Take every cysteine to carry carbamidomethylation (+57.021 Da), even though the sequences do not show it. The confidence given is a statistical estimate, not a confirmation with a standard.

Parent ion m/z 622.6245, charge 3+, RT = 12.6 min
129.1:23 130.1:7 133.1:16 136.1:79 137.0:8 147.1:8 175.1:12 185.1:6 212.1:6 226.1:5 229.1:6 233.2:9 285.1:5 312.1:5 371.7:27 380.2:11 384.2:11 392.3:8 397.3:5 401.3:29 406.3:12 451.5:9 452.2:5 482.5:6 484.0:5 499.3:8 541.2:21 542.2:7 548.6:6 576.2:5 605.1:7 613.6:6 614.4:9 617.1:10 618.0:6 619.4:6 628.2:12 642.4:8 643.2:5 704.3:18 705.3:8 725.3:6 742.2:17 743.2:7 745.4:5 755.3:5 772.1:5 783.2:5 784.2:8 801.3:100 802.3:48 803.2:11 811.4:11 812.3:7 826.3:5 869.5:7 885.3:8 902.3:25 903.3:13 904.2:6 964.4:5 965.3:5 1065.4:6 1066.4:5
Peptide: KGVVDENCYPYTQHR
Estimated probability: 0.99
Modified residues: only the fixed ones
Monoisotopic mass: 1864.8526 Da
Error: -0.5 ppm
Intensity explained: 64%
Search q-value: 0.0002
Source protein: RE01730p (Swim, Q7JWQ7)
Measured neutral mass: 1864.852 Da
Order not shown by the fragments: G2-V3, T12-Q13
Ions assigned:
129.1 23 none
130.1 7 none
133.1 16 none
136.1 79 Imm-Y
137.0 8 none
147.1 8 none
175.1 12 y1
185.1 6 none
212.1 6 none
226.1 5 none
229.1 6 none
233.2 9 none
285.1 5 b3
312.1 5 y2
371.7 27 b7++
380.2 11 none
384.2 11 b4
392.3 8 none
397.3 5 none
401.3 29 y6++
406.3 12 none
451.5 9 b8++
452.2 5 none
482.5 6 none
484.0 5 none
499.3 8 b5
541.2 21 y4
542.2 7 y4 isotope
548.6 6 none
576.2 5 none
605.1 7 none
613.6 6 none
614.4 9 none
617.1 10 none
618.0 6 none
619.4 6 none
628.2 12 b6
642.4 8 none
643.2 5 none
704.3 18 y5
705.3 8 y5 isotope
725.3 6 b7-NH3
742.2 17 b7
743.2 7 b7 isotope
745.4 5 none
755.3 5 none
772.1 5 none
783.2 5 none
784.2 8 y6-NH3
801.3 100 y6
802.3 48 y6 isotope
803.2 11 none
811.4 11 none
812.3 7 none
826.3 5 none
869.5 7 y14++
885.3 8 b8-NH3
902.3 25 b8
903.3 13 b8 isotope
904.2 6 none
964.4 5 y7
965.3 5 none
1065.4 6 b9
1066.4 5 b9 isotope

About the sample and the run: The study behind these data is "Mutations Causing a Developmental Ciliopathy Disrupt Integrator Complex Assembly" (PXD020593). Species in the dataset: Drosophila melanogaster and Homo sapiens. The digestion used trypsin. The spectra were recorded on Orbitrap Fusion. Fragment tolerance: 0.5 m/z.